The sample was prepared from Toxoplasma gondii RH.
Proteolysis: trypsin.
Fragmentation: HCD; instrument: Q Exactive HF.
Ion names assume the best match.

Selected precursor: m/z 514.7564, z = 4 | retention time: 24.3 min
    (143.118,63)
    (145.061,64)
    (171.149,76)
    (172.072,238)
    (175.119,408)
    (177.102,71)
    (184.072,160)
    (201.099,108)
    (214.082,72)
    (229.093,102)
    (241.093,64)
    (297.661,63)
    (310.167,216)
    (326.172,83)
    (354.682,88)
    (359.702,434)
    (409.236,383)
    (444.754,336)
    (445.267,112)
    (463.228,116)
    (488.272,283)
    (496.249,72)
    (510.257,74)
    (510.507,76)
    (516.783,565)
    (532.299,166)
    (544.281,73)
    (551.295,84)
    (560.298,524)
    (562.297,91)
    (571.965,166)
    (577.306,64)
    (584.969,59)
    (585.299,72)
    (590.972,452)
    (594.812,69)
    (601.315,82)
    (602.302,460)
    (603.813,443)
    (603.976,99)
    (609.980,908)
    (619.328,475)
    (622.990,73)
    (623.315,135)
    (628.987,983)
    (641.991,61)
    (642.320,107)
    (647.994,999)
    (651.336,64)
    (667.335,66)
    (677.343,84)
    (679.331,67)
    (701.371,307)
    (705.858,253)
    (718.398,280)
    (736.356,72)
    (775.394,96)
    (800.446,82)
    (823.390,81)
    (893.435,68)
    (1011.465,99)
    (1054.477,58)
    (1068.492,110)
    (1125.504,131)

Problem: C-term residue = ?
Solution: Arginine, R.

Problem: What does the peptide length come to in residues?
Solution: 23 residues in total.

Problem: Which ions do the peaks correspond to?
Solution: 175.119 (y1) | 532.299 (y5) | 619.328 (y6) | 310.167 (y6^2) | 718.398 (y7) | 359.702 (y7^2) | 409.236 (y8^2) | 444.754 (y9^2) | 488.272 (y10^2) | 516.783 (y11^2) | 560.298 (y12^2) | 603.813 (y13^2) | 677.343 (y14^2) | 705.858 (y15^2) | 571.965 (y17^3) | 590.972 (y18^3) | 609.980 (y19^3) | 628.987 (y20^3) | 647.994 (y21^3) | 172.072 (b3) | 229.093 (b4) | 601.315 (y6-H2O) | 602.302 (y6-NH3) | 701.371 (y7-NH3) | 800.446 (y8-NH3) | 551.295 (y12-H2O^2) | 594.812 (y13-H2O^2) | 775.394 (y16-NH3^2) | 201.099 (a4) | 510.257 (parent-H2O^4) | 145.061 (int(SG)) | 510.507 (parent-H2O^4 13C)

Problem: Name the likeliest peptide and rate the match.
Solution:
- GGGGGGFRGFSSGSAVVSGGSRR (99%)

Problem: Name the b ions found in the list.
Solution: b3 and b4.

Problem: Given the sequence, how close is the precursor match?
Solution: The calculated m/z is 514.7571, so the error is -1.4 ppm.